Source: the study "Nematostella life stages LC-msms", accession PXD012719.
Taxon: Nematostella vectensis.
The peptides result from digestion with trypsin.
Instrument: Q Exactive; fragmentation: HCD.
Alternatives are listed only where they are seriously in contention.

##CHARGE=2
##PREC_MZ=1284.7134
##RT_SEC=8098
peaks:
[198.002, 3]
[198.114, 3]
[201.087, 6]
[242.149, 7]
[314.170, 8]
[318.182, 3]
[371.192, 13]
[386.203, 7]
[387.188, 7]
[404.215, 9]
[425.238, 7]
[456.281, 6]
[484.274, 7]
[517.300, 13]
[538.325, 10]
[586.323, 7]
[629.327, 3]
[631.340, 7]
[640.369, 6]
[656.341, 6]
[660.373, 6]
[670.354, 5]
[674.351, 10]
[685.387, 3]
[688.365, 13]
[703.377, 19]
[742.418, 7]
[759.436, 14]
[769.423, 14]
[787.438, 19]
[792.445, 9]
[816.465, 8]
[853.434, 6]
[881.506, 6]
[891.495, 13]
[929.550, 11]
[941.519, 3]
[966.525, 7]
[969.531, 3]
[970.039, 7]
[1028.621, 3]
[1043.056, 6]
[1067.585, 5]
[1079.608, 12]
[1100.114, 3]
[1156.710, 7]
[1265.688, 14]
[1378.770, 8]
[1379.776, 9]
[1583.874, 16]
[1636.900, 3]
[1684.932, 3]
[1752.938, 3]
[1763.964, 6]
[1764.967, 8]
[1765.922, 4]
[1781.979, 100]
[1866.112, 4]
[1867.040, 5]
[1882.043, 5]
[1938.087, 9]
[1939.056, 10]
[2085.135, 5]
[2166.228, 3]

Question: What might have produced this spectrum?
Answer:
1) GLAELFGVPTPQSDKVLLWIQEK, almost certain

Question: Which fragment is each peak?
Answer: AE internal = 201.09 | b3 = 242.15 | LAE internal = 314.17 | LFG internal = 318.18 | b4 = 371.19 | y3-H2O = 386.20 | y3-NH3 = 387.19 | y3 = 404.22 | a5 = 456.28 | b5 = 484.27 | y4 = 517.30 | b6 = 631.34 | a7 = 660.37 | b7-H2O = 670.35 | b7 = 688.37 | y5 = 703.38 | a8 = 759.44 | b8-H2O = 769.42 | b8 = 787.44 | y13²⁺ = 792.45 | y6 = 816.47 | y15²⁺ = 891.50 | y7 = 929.55 | y17²⁺ = 969.53 | y17²⁺ iso1 = 970.04 | y8 = 1028.62 | y18²⁺ = 1043.06 | y9 = 1156.71 | y13 = 1583.87 | y14 = 1684.93 | b17 = 1752.94 | y15-H2O = 1763.96 | y15-NH3 = 1764.97 | y15 = 1781.98 | y17 = 1938.09 | y18 = 2085.14

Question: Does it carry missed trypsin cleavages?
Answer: Uncut after K15; total 1.

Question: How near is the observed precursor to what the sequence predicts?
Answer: m/z (calc) = 1284.7072; error = +4.8 ppm.

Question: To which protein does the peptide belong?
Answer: Opine dehydrogenase domain-containing protein (NEMVEDRAFT_v1g179381, A7RLH1), residues 344 to 366.

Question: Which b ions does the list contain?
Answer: b3, b4, b5, b6, b7, b8 and b17.